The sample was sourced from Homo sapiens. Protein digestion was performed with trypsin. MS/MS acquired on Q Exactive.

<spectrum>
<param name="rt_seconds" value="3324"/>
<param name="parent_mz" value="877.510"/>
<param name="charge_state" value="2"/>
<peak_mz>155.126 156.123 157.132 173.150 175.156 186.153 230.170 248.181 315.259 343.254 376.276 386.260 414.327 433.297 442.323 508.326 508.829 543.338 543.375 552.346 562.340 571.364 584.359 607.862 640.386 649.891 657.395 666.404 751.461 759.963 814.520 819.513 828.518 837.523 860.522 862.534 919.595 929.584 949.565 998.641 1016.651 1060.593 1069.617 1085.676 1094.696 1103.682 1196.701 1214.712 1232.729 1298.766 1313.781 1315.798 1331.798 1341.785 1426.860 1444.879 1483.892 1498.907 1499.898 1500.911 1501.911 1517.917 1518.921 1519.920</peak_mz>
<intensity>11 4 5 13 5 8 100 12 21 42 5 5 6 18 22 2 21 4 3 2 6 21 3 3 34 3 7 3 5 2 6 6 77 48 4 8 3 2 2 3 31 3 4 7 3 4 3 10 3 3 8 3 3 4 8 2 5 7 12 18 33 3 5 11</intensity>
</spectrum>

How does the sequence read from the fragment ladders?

Precursor at m/z 877.510 and 2+, hence neutral mass 1753.005 Da.

Starting from water plus a proton (19.018), the y series reads from the C-terminus:
y1 376.276: +357.258 = K(+229.16)
y2 433.297: +57.021 = G
y3 562.340: +129.043 = E
y4 919.595: +357.255 = K(+229.16)
y5 1016.651: +97.056 = P
End of the y ladder to MH+: 737.36 = a stretch that the mass alone does not identify

The b ions, taken from the N-terminus, build up from a proton (1.007):
b1 343.254: +342.247 = L/I with the terminal +229.16
b2 442.323: +99.069 = V
b3 571.364: +129.041 = E

The complement of y 1016.651 lies 167.00 from b 571.364: S(+79.97)

The spectrum matches (+229.16)-LVES(+79.97)PK(+229.16)EGK(+229.16), whose calculated mass is 1753.000 Da. Caveat: nothing in these steps tells L from I.

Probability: 0.99
What each peak is:
  376.276 y1
  433.297 y2
  562.340 y3
  919.595 y4
  1016.651 y5
  508.829 y5++
  343.254 b1
  442.323 b2
  571.364 b3
  998.641 y5-H2O
  1085.676 y6-H3PO4
  543.338 y6-H3PO4++
  1214.712 y7-H3PO4
  607.862 y7-H3PO4++
  1313.781 y8-H3PO4
  657.395 y8-H3PO4++
  640.386 b4-H3PO4
  1094.696 b6-H3PO4
  315.259 a1
  414.327 a2
  543.375 a3
  828.518 p-H3PO4++
  584.359 int(PK(+229.16)E)
  230.170 tag ion